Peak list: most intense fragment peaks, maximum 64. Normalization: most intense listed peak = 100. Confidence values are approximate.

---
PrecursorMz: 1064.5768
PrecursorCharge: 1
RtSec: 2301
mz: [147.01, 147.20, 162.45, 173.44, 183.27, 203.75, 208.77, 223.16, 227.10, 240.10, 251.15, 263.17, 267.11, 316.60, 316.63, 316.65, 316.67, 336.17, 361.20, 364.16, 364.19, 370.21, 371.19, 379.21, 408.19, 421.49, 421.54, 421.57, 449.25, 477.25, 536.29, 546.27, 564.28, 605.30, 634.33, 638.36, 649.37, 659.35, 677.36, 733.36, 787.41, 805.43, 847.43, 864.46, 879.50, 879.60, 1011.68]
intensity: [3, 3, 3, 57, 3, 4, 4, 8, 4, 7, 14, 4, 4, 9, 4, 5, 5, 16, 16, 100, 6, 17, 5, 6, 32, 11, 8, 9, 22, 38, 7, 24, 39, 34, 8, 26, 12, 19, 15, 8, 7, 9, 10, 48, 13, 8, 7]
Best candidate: TVPEHIQQL - firm
PTMs: none | Molecular formula: C47H77N13O15 | Calculated monoisotopic mass: 1063.5662 Da | Error: +3.1 ppm | Explained intensity: 58% | Bonds covered: 5 of 8 | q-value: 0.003 | Species: Homo sapiens | Neutral mass: 1063.570 Da
Peak identities: 638.36 [y5], 864.46 [y7], 564.28 [b5], 677.36 [b6], 805.43 [b7], 370.21 [y3-H2O], 847.43 [y7-NH3], 546.27 [b5-H2O], 659.35 [b6-H2O], 787.41 [b7-H2O], 536.29 [a5], 649.37 [a6], 364.16 [internal PEH], 379.21 [internal HIQ], 477.25 [internal PEHI], 605.30 [internal PEHIQ], 733.36 [internal PEHIQQ]

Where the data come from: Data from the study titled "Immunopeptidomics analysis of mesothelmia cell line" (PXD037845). The sample was sourced from Homo sapiens. Was there a digestion step? No, the peptides were measured without protease treatment. Spectrometer: Orbitrap Fusion.